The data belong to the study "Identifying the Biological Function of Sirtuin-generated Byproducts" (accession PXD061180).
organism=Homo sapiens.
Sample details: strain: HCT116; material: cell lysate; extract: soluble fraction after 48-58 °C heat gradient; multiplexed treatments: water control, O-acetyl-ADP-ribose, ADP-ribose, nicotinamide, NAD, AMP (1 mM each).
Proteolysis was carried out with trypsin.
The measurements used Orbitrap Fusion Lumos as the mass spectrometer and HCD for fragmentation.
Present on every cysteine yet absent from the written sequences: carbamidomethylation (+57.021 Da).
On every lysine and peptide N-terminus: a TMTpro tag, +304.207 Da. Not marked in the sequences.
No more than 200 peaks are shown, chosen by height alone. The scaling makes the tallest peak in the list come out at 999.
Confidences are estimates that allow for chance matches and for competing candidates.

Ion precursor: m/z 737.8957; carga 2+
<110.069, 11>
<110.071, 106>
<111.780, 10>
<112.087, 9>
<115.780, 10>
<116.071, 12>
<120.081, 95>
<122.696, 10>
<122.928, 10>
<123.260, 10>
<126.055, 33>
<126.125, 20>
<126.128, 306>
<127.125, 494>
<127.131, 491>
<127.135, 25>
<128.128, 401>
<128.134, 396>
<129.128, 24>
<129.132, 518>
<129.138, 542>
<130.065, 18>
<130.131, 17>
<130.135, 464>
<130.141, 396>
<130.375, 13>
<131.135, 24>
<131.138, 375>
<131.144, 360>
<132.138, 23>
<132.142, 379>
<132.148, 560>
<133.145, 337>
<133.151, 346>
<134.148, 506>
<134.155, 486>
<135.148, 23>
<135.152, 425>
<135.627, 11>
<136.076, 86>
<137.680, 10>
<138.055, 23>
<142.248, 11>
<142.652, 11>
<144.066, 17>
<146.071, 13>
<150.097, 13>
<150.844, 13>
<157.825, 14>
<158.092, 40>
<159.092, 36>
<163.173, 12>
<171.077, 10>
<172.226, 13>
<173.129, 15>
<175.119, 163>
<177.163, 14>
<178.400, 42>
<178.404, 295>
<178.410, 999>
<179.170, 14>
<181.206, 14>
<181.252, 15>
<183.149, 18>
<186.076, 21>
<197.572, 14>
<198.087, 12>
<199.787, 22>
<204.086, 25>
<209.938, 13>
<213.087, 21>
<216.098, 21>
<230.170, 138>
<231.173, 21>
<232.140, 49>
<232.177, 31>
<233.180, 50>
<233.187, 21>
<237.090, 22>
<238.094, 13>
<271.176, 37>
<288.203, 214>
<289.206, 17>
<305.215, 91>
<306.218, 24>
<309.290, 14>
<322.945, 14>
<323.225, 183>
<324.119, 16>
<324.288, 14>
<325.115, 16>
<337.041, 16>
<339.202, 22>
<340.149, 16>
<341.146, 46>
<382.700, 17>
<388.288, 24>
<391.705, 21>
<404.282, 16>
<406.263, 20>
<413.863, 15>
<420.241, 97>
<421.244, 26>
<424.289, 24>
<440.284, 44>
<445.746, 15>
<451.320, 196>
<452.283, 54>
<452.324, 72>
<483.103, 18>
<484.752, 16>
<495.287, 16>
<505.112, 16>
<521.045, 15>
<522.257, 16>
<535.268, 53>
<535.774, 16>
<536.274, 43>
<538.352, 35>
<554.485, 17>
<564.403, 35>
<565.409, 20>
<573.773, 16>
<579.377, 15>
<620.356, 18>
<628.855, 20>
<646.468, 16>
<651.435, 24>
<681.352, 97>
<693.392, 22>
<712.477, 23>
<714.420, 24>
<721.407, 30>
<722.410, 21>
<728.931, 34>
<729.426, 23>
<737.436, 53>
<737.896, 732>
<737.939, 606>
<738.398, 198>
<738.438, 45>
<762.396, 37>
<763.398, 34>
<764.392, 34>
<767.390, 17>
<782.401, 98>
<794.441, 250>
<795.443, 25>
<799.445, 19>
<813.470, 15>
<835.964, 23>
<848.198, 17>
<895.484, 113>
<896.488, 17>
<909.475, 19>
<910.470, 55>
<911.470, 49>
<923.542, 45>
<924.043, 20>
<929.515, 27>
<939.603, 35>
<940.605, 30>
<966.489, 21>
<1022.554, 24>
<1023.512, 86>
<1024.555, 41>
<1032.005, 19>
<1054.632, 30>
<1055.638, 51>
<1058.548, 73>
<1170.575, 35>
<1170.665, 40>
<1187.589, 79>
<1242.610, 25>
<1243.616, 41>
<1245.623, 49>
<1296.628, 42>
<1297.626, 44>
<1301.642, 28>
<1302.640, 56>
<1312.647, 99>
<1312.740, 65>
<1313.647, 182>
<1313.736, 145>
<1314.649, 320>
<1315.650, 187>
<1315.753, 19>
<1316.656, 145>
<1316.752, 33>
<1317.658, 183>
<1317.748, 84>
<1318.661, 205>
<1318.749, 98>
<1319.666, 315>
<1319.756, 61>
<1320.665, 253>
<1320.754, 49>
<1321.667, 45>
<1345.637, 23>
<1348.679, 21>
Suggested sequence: FGGDTLYELR (near certain, 99%)
Modified residues: only the fixed ones
Elemental formula: C61[13C]7H104N14[15N]2O20
Theoretical neutral mass: 1473.7788 Da
Precursor error: -1.3 ppm
Matched intensity: 57%
Backbone bonds with an ion: 9 of 9
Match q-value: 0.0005
Protein: Arginine-hydroxylase NDUFAF5, mitochondrial (NDUFAF5, Q5TEU4)
Protein positions: 189-198
Organism: Homo sapiens
Precursor neutral mass: 1473.777 Da
Termini: one end was not made by the enzyme
Fragment ions: 112.087 is immonium R-NH3, 120.081 is immonium F, 126.125 is reporter, 126.128 is reporter, 127.125 is reporter, 127.131 is reporter, 127.135 is reporter, 128.128 is reporter, 128.134 is reporter, 129.128 is reporter, 129.132 is reporter, 129.138 is reporter, 130.131 is reporter, 130.135 is reporter, 130.141 is reporter, 131.135 is reporter, 131.138 is reporter, 131.144 is reporter, 132.138 is reporter, 132.142 is reporter, 132.148 is reporter, 133.145 is reporter, 133.151 is reporter, 134.148 is reporter, 134.155 is reporter, 135.148 is reporter, 135.152 is reporter, 136.076 is immonium Y, 158.092 is y1-NH3, 175.119 is y1, 271.176 is y2-NH3, 288.203 is y2, 289.206 is y2 13C, 305.215 is intact tag, 306.218 is intact tag 13C, 424.289 is a1, 452.283 is b1, 681.352 is b4, 693.392 is y5, 737.896 is p 2+, 738.398 is p 2+ 13C, 764.392 is b5-H2O, 782.401 is b5, 794.441 is y6, 795.443 is y6 13C, 895.484 is b6, 896.488 is b6 13C, 909.475 is y7, 966.489 is y8, 1023.512 is y9, 1058.548 is b7, 1187.589 is b8